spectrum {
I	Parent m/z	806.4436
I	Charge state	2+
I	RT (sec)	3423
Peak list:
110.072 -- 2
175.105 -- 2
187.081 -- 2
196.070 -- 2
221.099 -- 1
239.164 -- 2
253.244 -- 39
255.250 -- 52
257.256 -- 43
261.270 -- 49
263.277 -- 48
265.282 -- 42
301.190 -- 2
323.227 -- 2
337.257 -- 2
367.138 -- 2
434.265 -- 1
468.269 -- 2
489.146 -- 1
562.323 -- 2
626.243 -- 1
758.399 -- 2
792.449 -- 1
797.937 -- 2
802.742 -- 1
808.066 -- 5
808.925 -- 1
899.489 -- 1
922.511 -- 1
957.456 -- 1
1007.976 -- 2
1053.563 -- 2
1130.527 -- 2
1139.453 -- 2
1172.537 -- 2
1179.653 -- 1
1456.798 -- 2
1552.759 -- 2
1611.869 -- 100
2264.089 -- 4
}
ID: (tmtpro)-EGAQNEVEK(tmtpro)
Probability: 90%
Next best: none
Elemental formula: C56[13C]14H116N14[15N]4O24
Calculated mass: 1610.8761 Da
Bond coverage: 3 of 8
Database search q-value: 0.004
Peak assignments: b1 (434.27) | b3 (562.32) | precursor-17^2 (797.94) | y5 (922.51)

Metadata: Organism(s): Cricetulus griseus. Conditions of this sample: run type: fraction series; strain: CHO-K1 GS; material: cells; extract: tryptic peptides, high pH reversed-phase fraction; fraction: fraction 1. Cleaved with trypsin. Measurements were performed with timsTOF Pro as the instrument.